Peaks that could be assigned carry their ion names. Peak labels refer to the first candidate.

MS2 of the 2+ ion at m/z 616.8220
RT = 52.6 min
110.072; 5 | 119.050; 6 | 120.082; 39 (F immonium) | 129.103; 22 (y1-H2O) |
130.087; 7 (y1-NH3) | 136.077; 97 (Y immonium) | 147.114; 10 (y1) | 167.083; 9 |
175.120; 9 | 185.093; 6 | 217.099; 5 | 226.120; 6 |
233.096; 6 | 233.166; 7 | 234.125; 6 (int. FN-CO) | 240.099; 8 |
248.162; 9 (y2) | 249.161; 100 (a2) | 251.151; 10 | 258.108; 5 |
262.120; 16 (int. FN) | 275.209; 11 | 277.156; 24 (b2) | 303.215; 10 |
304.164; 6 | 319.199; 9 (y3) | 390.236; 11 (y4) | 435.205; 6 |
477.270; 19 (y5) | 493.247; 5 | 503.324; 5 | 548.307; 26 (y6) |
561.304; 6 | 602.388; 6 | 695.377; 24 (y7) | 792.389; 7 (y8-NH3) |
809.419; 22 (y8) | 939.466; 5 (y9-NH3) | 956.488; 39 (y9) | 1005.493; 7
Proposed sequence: YLFNFASAATK
Reliability: confident
Other candidates: none found
Modifications: none | Calculated monoisotopic mass: 1231.6237 Da | Matched intensity: 78% | From protein: Synapse-associated protein 1 (SYAP1, Q96A49) | Protein's organism: Homo sapiens | Stretches of unproven order: Y1-L2

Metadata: Sample from Homo sapiens. Peptide fragmentation: HCD.